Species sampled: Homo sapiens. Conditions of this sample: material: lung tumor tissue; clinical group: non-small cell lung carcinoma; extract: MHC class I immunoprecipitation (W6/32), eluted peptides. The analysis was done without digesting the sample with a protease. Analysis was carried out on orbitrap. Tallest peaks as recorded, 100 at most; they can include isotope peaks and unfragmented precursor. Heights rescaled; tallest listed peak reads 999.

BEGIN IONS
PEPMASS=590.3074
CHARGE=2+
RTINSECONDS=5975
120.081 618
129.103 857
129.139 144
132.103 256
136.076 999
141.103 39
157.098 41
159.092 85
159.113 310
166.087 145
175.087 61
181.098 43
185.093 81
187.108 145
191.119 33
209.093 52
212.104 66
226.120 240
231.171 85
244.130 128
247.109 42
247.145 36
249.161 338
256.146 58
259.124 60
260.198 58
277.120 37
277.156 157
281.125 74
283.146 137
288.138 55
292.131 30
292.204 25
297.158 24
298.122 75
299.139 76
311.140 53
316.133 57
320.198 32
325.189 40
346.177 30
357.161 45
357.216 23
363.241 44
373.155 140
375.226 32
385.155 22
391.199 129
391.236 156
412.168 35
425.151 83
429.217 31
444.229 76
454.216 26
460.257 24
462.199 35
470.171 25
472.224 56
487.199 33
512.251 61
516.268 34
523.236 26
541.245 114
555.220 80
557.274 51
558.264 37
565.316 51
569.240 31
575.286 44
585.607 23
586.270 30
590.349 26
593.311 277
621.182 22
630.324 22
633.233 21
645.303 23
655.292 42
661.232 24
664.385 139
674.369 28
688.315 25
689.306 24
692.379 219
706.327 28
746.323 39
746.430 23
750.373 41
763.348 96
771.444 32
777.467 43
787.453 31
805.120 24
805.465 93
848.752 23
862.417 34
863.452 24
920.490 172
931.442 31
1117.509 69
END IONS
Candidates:
- IYNPSMGVSVL, 0.99
Modified residues: none
Elemental formula: C53H86N12O16S
Theoretical neutral mass: 1178.6005 Da
Share of listed intensity explained: 36%
Cleavages seen: 8 of 10
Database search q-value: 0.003
From protein: Nectin-1 (NECTIN1, Q15223)
Taxon: Homo sapiens
Measured neutral mass: 1178.600 Da
Residues the ladder does not order: I1-Y2, P4-S5
Explained peaks: {"132.103": "y1", "231.171": "y2", "277.156": "b2", "391.199": "b3", "575.286": "b5", "706.327": "b6", "763.348": "b7", "862.417": "b8", "557.274": "b5-H2O", "558.264": "b5-NH3", "688.315": "b6-H2O", "689.306": "b6-NH3", "746.323": "b7-NH3", "931.442": "b9-H2O", "249.161": "a2", "226.120": "int GVS-H2O", "244.130": "int GVS", "281.125": "int NPS-H2O", "288.138": "int MGV", "298.122": "int PSM-H2O", "299.139": "int NPS", "316.133": "int PSM", "373.155": "int PSMG", "462.199": "int YNPS", "472.224": "int PSMGV", "136.076": "imm. Y"}